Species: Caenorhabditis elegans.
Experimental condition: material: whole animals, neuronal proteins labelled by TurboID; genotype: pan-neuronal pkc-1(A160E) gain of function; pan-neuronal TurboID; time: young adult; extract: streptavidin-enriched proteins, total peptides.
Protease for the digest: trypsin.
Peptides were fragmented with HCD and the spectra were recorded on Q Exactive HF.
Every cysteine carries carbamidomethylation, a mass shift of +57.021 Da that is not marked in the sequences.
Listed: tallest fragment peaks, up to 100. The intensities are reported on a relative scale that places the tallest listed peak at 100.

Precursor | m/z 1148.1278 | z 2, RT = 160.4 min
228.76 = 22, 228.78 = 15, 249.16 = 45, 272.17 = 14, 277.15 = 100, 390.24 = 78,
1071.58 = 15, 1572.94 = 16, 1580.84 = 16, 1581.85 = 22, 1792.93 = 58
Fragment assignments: a2 (249.16); y2 (272.17); b2 (277.15); b3 (390.24); y14 (1580.84); y14+i (1581.85); y16 (1792.93)
Potential peptides: {"YIILPDPLALDTLLIDDEPR": "90%"}
Modified residues: none | Elemental formula: C106H171N23O33 | Calculated monoisotopic mass: 2294.2410 Da | Precursor error: +0.0 ppm | Cleavages seen: 5 of 19 | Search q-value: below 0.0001 | Protein match: Probable small nuclear ribonucleoprotein Sm D1 (snr-3, Q10013) | Neutral mass: 2294.241 Da | Stretches of unproven order: Y1-I2, P5-D6, P7-E18, P19-R20